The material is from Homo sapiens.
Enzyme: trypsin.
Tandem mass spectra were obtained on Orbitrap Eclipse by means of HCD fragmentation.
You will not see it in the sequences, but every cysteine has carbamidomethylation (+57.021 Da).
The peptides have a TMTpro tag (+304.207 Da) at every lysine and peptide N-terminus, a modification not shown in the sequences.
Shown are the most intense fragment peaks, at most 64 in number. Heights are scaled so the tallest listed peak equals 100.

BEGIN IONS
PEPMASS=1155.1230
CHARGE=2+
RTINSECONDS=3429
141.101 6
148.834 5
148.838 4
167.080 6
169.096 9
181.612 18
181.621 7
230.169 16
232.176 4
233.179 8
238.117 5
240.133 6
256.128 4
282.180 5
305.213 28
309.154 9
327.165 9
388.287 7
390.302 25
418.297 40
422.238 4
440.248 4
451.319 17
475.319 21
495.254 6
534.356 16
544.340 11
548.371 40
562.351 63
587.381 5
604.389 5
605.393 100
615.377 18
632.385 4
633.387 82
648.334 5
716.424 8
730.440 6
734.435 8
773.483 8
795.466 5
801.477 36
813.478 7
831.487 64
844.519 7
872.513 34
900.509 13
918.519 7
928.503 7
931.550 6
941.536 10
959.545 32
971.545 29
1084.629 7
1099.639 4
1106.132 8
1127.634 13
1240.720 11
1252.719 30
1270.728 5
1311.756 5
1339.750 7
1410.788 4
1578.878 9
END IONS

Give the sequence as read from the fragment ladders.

The precursor ion (m/z 1155.1230, charge 2+) has a neutral mass of 2308.231 Da.

y series read C-terminus first; origin at water plus a proton (19.018):
y1 451.319: +432.301 = K(+304.21)
y2 548.371: +97.052 = P
y3 605.393: +57.022 = G
y4 734.435: +129.042 = E
y5 831.487: +97.052 = P
Gap between the last y ion and the whole peptide (MH+): 1477.75 = an unresolved gap

b series, N-terminal end first, starting from the mass of a proton (1.007):
b1 418.297: +417.290 = L/I with the terminal +304.21
b2 475.319: +57.022 = G
b3 562.351: +87.032 = S
b4 633.387: +71.036 = A
b5 730.440: +97.053 = P
b6 801.477: +71.037 = A
b7 872.513: +71.036 = A
b8 959.545: +87.032 = S
b10 1127.634: +168.089 = tentatively A + P, order unknown
b11 1240.720: +113.086 = L/I
b12 1311.756: +71.036 = A

Joining the ladders at b 1311.756 and y 831.487: 167.00 = S(+79.97)

Sequence with mass gaps: LGSAPAAS<168.089>LAS(+79.97)PEGPK. Read L as L or I.

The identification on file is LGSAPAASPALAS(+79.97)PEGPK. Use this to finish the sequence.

PA weighs 168.090, for the gap of 168.089.
The whole peptide comes to 2308.233 Da, against 2308.231 measured.

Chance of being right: 99%
Fragment ions: 605.393 y3 | 633.387 b4 | 831.487 y5 | 562.351 b3 | 418.297 b1 | 548.371 y2 | 801.477 b6 | 872.513 b7 | 959.545 b8 | 1252.719 y10-98 | 971.545 y7-98 | 305.213 intact tag | 390.302 a1 | 475.319 b2 | 615.377 b4-18 | 451.319 y1 | 534.356 a3 | 1127.634 b10 | 900.509 y6-98 | 1240.720 b11 | 544.340 b3-18 | 941.536 b8-18 | 1578.878 y14-98 | 169.096 int(AP) | 327.165 int(SAPA) | 734.435 y4 | 1106.132 precursor-98^2 | 716.424 y4-18 | 773.483 a6 | 844.519 a7 | 1084.629 y8-98 | 813.478 y5-18 | 1339.750 y11-98 | 730.440 b5 | 240.133 int(APA) | 495.254 int(PAASPA) | 141.101 int(AP-28) | 931.550 a8 | 282.180 int(PAL) | 238.117 int(SAP-18) | 587.381 y3-18 | 1311.756 b12 | 256.128 int(SAP) | 1410.788 y12-98 | 1099.639 a10